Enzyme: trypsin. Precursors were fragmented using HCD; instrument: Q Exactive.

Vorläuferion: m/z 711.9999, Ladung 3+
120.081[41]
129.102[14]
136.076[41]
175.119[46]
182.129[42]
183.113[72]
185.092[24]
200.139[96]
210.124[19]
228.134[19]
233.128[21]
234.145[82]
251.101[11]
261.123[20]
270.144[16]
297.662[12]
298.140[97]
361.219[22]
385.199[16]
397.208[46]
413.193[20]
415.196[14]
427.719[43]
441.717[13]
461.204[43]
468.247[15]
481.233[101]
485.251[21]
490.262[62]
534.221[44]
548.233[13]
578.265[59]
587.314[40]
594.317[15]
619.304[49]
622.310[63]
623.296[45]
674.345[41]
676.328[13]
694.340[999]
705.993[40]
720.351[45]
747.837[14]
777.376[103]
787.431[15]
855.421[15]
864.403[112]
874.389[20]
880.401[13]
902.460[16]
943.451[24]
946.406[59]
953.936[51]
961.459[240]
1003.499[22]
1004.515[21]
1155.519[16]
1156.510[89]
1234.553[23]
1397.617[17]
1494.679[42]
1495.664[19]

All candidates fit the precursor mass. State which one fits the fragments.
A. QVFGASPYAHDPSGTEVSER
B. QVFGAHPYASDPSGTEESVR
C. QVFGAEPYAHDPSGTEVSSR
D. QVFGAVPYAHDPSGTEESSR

Option B. Matched b and y ion counts: 11 for A, 16 for B, 4 for C and 4 for D.

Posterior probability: 0.99
Marked peaks: immonium F 120.081, immonium Y 136.076, y1 175.119, internal PS 185.092, a2 200.139, b2-H2O 210.124, b2 228.134, internal PY-CO 233.128, internal PY 261.123, y3 361.219, internal FGAH 413.193, b4-NH3 415.196, b8-H2O²⁺ 441.717, y9²⁺ 481.233, b5-H2O 485.251, y4 490.262, internal PYASD 534.221, b11-H2O²⁺ 578.265, y5 619.304, b6-H2O 622.310, b6-NH3 623.296, p-H2O³⁺ 705.993, y6 720.351, y14²⁺ 747.837, y7 777.376, y8 864.403, y17²⁺ 880.401, y9-H2O 943.451, y18²⁺ 953.936, y9 961.459, b11-H2O 1155.519, b11-NH3 1156.510, y12 1234.553, y13 1397.617, y14 1494.679
Likely also present: GSSSTTDLSPDSLR, 2+, precursor 711.84. Ions: y5 587.314, y6 674.345, y7 787.431, y8 902.460, y9 1003.499